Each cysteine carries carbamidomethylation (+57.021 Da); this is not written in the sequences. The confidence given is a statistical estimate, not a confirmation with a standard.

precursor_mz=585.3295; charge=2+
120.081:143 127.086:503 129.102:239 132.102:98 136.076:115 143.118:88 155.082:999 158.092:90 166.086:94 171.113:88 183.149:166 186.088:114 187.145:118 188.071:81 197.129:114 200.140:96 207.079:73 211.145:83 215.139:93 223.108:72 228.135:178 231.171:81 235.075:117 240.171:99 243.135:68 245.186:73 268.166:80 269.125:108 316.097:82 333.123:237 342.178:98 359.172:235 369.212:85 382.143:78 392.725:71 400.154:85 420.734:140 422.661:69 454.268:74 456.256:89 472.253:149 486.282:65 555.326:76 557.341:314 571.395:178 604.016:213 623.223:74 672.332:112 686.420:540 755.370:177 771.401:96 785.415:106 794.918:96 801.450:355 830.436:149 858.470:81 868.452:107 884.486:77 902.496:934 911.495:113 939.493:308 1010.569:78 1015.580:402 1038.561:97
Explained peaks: y(1)+ = 132.102 | y(2)+ = 231.171 | y(5)+ = 571.395 | y(6)+ = 686.420 | y(7)+ = 801.450 | y(8)+ = 902.496 | y(9)+ = 1015.580 | b(2)+ = 155.082 | b(3)+ = 268.166 | b(4)+ = 369.212 | b(7)+ = 755.370 | b(8)+ = 868.452 | b(9)+ = 939.493 | b(10)+ = 1038.561 | y(8)-H2O+ = 884.486 | a(2)+ = 127.086 | a(3)+ = 240.171 | a(9)+ = 911.495 | a(10)+ = 1010.569 | int(AV-CO) = 143.118 | int(AV) = 171.113 | int(PL-CO) = 183.149 | int(LT-CO) = 187.145 | int(LT-H2O) = 197.129 | int(PL) = 211.145 | int(LT) = 215.139 | int(DRIA) = 456.256
Interpretation: GPLTDDRIAVL - 0.99
Modified residues: none; Molecular formula: C51H88N14O17; Monoisotopic mass: 1168.6452 Da; Share of listed intensity explained: 59%; Backbone bonds with an ion: 9 of 10; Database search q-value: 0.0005; From protein: U5 small nuclear ribonucleoprotein 200 kDa helicase (snrp-200, Q9U2G0); Taxon: Caenorhabditis elegans; Order taken from the database: G1-P2

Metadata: The sample under study is from Caenorhabditis elegans. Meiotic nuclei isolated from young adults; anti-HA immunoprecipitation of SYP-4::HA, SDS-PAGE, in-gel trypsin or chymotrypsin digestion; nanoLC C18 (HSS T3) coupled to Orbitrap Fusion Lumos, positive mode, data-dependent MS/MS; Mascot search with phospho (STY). Experimental condition: strain: syp-4::ha(ie29); gfp::cosa-1(meIs8); genotype: HA-tagged SYP-4, GFP-tagged COSA-1; material: meiotic nuclei from germline; time: young adult (48 hours after L1); medium: peptone-enriched nematode growth medium with E. coli OP50; treatment: bait: anti-HA antibody (SYP-4::HA); extract: anti-HA immunoprecipitation, in-gel digestion. Proteolysis was carried out with chymotrypsin.